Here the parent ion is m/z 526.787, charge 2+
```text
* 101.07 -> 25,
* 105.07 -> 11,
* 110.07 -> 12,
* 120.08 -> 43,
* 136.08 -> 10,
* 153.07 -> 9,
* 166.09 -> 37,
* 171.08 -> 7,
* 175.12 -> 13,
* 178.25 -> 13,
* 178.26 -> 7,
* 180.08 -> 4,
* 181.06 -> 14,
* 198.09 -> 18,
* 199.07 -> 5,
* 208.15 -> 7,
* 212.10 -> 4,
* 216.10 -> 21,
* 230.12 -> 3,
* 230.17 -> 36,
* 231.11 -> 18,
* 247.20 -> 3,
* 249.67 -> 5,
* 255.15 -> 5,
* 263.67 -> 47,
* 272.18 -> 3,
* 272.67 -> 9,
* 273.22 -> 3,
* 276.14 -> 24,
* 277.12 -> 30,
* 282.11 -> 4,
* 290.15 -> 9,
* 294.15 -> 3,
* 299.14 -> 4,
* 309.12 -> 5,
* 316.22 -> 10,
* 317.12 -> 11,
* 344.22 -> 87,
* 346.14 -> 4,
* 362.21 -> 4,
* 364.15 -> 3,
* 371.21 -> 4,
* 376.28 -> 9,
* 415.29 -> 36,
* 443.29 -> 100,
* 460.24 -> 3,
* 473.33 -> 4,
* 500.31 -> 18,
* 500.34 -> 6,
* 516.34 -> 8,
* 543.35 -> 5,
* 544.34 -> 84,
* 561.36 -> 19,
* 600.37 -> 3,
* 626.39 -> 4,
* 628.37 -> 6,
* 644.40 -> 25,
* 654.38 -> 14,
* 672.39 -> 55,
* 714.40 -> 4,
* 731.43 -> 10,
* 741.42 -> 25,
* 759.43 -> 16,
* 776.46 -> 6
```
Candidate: [TMT6plex]-NVTQSQF (very high)
Elemental formula: C43[13C]4H74N11[15N]O15
Explained intensity: 68%
Backbone bonds with an ion: 6 of 6
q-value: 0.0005
Source protein: Radical SAM domain protein (Dhaf_2925, B8FYM5)
Taxon: Desulfitobacterium hafniense
Observed mass: 1051.559 Da
Residues the ladder does not order: none
Peak identities:
mz,ion
166.09,y1 +F
294.15,y2 +Q
344.22,b1 +[TMT6plex]-N
443.29,b2 +V
544.34,b3 +T
672.39,b4 +Q
759.43,b5 +S
276.14,y2-H2O
277.12,y2-NH3
364.15,y3-NH3
654.38,b4-H2O
741.42,b5-H2O
316.22,a1
415.29,a2
516.34,a3
644.40,a4
731.43,a5
198.09,QS-H2O internal
212.10,TQ-H2O internal
216.10,QS internal
230.12,TQ internal
101.07,Imm-Q
120.08,Imm-F
230.17,intact tag

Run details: The sample originates from Desulfitobacterium hafniense DCB-2. Recorded for this sample: strain: DCB-2; material: cells; extract: OFF-Gel peptide fraction; fraction: 04. Digest: trypsin. Spectra were recorded on Orbitrap Fusion Lumos using HCD fragmentation.